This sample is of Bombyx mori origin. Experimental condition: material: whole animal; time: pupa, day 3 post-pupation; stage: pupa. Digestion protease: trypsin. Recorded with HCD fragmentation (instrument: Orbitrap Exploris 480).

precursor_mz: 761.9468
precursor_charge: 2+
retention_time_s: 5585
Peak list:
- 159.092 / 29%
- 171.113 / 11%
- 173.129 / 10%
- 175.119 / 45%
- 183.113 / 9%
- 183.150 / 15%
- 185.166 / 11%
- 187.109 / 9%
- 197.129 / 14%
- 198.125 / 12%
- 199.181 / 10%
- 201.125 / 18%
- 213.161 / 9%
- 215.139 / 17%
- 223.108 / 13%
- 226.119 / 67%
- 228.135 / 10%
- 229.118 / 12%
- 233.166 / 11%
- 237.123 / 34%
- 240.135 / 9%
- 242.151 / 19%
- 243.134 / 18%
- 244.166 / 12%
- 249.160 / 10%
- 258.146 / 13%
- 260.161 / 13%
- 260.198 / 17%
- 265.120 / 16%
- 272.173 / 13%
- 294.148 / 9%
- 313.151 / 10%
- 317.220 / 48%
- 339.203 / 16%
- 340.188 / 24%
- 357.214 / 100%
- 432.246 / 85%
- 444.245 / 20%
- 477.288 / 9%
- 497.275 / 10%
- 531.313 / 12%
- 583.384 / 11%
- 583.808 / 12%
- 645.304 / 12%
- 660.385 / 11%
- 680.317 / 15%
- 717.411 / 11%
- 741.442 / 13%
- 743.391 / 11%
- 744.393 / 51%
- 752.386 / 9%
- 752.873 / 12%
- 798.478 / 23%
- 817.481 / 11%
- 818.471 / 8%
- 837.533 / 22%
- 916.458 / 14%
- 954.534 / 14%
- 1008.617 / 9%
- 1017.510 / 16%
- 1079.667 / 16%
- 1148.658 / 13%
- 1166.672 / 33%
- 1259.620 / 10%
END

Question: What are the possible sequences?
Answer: KEVILSAGPIASPQL
Certainty: 99%
Lower-ranked matches: none close

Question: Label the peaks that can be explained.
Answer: 260.16 (y2), 444.25 (y4), 258.15 (b2), 357.21 (b3), 583.38 (b5), 741.44 (b7), 798.48 (b8), 1008.62 (b10), 1079.67 (b11), 1166.67 (b12), 242.15 (y2-H2O), 243.13 (y2-NH3), 497.28 (y5-H2O), 240.14 (b2-H2O), 339.20 (b3-H2O), 340.19 (b3-NH3), 531.31 (b11-H2O++), 1148.66 (b12-H2O), 226.12 (int. AGP), 313.15 (int. SPQ)

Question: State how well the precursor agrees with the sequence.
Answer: Theoretical m/z 761.9456; mass error +1.6 ppm.